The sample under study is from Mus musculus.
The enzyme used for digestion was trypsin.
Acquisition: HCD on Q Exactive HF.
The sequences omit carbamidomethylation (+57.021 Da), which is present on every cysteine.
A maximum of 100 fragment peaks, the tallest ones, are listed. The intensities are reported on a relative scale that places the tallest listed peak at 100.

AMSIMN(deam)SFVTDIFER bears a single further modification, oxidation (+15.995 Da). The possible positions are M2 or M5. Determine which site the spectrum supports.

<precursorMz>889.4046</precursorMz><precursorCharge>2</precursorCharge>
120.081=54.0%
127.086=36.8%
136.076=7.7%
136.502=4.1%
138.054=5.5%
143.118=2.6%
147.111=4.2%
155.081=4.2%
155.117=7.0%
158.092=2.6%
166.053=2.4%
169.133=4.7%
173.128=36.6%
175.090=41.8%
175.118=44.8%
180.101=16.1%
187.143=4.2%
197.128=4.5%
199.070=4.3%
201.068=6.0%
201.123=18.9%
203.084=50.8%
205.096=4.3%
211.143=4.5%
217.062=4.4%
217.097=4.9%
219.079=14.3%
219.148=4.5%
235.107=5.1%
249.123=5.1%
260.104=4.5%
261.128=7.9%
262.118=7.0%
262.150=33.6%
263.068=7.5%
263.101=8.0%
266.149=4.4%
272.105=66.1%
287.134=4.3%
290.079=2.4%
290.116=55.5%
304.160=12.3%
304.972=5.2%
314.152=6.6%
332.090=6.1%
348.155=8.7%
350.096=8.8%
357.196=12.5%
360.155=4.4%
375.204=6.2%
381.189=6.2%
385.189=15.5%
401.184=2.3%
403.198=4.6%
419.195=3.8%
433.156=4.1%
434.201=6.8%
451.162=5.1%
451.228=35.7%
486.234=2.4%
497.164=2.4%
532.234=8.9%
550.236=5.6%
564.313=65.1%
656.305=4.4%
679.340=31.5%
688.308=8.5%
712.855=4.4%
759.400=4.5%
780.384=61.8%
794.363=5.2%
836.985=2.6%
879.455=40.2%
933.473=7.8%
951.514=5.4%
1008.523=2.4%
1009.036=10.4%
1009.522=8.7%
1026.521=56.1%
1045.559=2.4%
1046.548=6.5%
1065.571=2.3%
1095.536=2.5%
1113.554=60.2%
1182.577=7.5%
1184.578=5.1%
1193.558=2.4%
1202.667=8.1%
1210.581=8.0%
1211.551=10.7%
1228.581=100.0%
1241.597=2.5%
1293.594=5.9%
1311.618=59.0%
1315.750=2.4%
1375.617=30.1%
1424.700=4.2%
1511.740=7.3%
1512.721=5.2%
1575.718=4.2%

Putting the modification on M5 matches b2 at 203.084, b3 at 290.116 and y11 at 1375.617; putting it on M2 does not. It sits on M5: AMSIM(ox)N(deam)SFVTDIFER.

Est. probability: 99%
Interpreted peaks:
1228.581	y10
272.105	b3-H2O
564.313	y4
780.384	y6
1113.554	y9
1311.618	y11-CH4SO
1026.521	y8
290.116	b3
120.081	imm(F)
203.084	b2
175.118	y1
175.090	a2
879.455	y7
173.128	SI-CO internal
451.228	y3
679.340	y5
1375.617	y11
201.123	SI internal
385.189	b4-H2O
219.079	MS internal
304.160	y2
1211.551	y10-NH3
348.155	SIM(ox) internal
688.308	y11++
1210.581	y10-H2O
261.128	IM(ox) internal
263.068	M(ox)N(deam) internal
1511.740	y13-CH4SO
262.118	a3
434.201	y3-NH3
375.204	a4
201.068	MS-H2O internal
550.236	b5
235.107	SF internal
217.097	SF-H2O internal
403.198	b4
287.134	y2-NH3
1424.700	y12-CH4SO
1575.718	y13
158.092	y1-NH3
1095.536	y9-H2O
486.234	b5-CH4SO